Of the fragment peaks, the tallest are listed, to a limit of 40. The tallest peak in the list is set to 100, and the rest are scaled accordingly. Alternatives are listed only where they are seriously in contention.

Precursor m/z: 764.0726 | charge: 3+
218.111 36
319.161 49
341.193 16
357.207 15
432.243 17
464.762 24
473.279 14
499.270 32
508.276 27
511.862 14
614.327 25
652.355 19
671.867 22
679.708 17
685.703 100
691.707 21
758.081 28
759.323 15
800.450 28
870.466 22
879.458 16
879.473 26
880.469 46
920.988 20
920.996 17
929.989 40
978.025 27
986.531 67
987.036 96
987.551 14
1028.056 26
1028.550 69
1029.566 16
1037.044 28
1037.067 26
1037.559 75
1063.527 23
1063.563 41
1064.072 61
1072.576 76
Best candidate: ETLKTQVQSVIDKASETLTAQ (prob. 0.99)
PTMs: none
Elemental formula: C97H168N26O37
Explained intensity: 65%
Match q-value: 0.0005
Taxon: Mus musculus
Observed mass: 2289.196 Da
Ion assignments: 218.111 (y(2)), 319.161 (y(3)), 432.243 (y(4)), 464.762 (b(8)(2+)), 499.270 (b(9)-18(2+)), 508.276 (b(9)(2+)), 671.867 (b(12)(2+)), 758.081 (prec-18(3+)), 800.450 (b(7)), 870.466 (b(16)-18(2+)), 879.473 (b(16)(2+)), 920.988 (b(17)-18(2+)), 929.989 (b(17)(2+)), 978.025 (b(18)-17(2+)), 986.531 (b(18)(2+)), 987.036 (b(18)(2+) M+1), 1028.056 (b(19)-18(2+)), 1028.550 (b(19)-17(2+)), 1037.067 (b(19)(2+)), 1063.527 (y(10)), 1063.563 (b(20)-18(2+)), 1064.072 (b(20)-17(2+)), 1072.576 (b(20)(2+))

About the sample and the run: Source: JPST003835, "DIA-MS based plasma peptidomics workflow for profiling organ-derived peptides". Source species: Mus musculus. Sample details: material: plasma; extract: endogenous peptide extract. A protease was not used on the sample before the peptides were measured. What were the spectra measured on? timsTOF HT.